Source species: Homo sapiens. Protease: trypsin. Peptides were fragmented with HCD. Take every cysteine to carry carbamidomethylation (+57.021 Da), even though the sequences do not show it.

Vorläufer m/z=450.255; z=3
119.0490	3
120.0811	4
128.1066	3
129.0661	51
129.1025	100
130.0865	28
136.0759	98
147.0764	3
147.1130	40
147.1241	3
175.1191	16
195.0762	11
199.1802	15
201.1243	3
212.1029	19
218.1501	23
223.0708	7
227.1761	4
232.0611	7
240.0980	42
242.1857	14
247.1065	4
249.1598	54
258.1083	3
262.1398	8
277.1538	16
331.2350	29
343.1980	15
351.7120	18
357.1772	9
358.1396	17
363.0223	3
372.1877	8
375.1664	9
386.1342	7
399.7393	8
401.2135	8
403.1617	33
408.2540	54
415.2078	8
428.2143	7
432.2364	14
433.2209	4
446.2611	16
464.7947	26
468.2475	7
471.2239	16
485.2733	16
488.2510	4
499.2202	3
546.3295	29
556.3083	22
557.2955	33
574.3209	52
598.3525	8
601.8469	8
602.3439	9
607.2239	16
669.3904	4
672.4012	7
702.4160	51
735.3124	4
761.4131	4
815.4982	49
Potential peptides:
#1 EQYILKQDLAK [0.99]
Calculated mass: 1347.7398 Da
Share of listed intensity explained: 77%
Bonds covered: 9 of 10
From protein: Nuclear pore complex protein Nup88 (NUP88, Q99567)
Position in protein: 574-584
Protein's organism: Homo sapiens
Peak identities: 129.1025 y1-H2O+; 130.0865 y1-NH3+; 136.0759 Y immonium; 147.1130 y1+; 199.1802 int. IL-CO; 201.1243 y2-NH3+; 218.1501 y2+; 227.1761 int. IL; 240.0980 b2-H2O+; 242.1857 int. LK; 249.1598 int. YI-CO; 258.1083 b2+; 277.1538 int. YI; 331.2350 y3+; 343.1980 y6-NH3++; 351.7120 y6++; 357.1772 int. QDL; 372.1877 int. KQD; 399.7393 y7-NH3++; 403.1617 b3-H2O+; 408.2540 y7++; 428.2143 int. QDLA; 446.2611 y4+; 464.7947 y8++; 485.2733 int. LKQD; 546.3295 y9++; 556.3083 y5-H2O+; 557.2955 y5-NH3+; 574.3209 y5+; 601.8469 y10-NH3++; 602.3439 y10-NH3++ 13C; 702.4160 y6+; 815.4982 y7+